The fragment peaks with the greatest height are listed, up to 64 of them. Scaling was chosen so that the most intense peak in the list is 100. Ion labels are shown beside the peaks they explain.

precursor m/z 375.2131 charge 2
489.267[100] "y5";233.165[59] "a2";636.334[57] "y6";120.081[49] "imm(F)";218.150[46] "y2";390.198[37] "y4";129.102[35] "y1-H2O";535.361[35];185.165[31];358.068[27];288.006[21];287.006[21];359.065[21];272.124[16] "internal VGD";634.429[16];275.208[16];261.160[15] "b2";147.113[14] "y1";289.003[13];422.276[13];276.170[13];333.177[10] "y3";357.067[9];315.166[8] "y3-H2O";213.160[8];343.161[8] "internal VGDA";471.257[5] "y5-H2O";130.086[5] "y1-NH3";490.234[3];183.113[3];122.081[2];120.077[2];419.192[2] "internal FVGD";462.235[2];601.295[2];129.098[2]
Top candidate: LFVGDAK (prob. 99%)
Molecular formula: C35H56N8O10 | Theoretical neutral mass: 748.4119 Da | Mass error: -0.4 ppm | Intensity explained: 64% | Cleavages seen: 6 of 6 | Residues whose order the peaks leave open: none

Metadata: Sample source (organism): Spironucleus salmonicida. Sample conditions: extract: native anti-HA co-immunoprecipitation eluate. The peptides result from digestion with trypsin. The mass spectrometer was Orbitrap Fusion Lumos.